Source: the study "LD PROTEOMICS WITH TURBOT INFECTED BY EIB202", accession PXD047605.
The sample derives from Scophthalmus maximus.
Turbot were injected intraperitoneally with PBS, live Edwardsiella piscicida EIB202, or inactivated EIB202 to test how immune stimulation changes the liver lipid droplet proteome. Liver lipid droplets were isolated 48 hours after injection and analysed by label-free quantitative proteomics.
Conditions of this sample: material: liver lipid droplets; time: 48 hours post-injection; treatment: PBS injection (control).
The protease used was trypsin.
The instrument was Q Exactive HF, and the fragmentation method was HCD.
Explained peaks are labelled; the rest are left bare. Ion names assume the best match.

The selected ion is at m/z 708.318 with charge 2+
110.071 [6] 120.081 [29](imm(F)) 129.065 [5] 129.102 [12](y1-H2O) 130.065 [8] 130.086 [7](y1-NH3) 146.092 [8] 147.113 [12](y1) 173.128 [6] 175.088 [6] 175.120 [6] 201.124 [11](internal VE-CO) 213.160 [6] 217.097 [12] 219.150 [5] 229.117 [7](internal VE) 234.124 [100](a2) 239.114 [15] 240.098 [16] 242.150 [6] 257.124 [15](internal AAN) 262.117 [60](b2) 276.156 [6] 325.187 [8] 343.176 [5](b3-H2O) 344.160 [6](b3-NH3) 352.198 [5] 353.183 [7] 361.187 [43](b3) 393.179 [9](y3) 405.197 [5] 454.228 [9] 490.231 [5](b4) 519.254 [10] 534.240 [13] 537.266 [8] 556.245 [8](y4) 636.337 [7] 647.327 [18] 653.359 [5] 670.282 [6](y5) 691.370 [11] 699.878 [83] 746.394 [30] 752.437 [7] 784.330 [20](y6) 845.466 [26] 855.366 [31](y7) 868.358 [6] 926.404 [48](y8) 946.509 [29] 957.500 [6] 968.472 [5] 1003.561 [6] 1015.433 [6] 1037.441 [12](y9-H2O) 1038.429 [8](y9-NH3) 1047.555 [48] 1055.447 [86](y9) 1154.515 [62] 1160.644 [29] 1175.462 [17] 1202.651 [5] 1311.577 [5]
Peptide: NFVEAANNYMDK (prob. 0.99)
PTMs: none | Intensity explained: 48% | Cleavages seen: 9 of 11 | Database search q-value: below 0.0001 | Observed mass: 1414.621 Da